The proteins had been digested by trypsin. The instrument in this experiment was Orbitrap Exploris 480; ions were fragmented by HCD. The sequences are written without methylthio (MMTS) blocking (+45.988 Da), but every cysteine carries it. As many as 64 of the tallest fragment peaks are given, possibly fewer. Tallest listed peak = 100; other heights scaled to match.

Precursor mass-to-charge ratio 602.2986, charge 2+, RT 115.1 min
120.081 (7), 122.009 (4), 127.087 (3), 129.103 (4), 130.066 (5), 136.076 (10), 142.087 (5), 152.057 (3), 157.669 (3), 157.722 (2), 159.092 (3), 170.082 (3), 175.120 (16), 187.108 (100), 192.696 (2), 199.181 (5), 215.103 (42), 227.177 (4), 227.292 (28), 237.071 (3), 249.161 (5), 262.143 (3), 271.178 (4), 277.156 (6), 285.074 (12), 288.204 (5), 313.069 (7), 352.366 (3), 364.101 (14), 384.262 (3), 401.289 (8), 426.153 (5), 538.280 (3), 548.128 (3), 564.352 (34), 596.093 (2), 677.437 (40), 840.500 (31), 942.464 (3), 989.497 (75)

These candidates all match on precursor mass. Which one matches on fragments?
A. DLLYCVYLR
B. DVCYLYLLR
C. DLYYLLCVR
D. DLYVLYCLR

Answer: B, DVCYLYLLR. Matching b and y ions: 2 for A, 9 for B, 1 for C and 2 for D.

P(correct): 0.99
Matched peaks: 136.076 imm(Y), 175.120 y(1), 187.108 a(2), 199.181 int. LL-28, 215.103 b(2), 227.177 int. LL, 249.161 int. YL-28, 271.178 y(2)-17, 277.156 int. YL, 285.074 int. CY-28, 288.204 y(2), 313.069 int. CY, 364.101 b(3), 384.262 y(3)-17, 401.289 y(3), 426.153 int. CYL, 564.352 y(4), 677.437 y(5), 840.500 y(6), 989.497 y(7)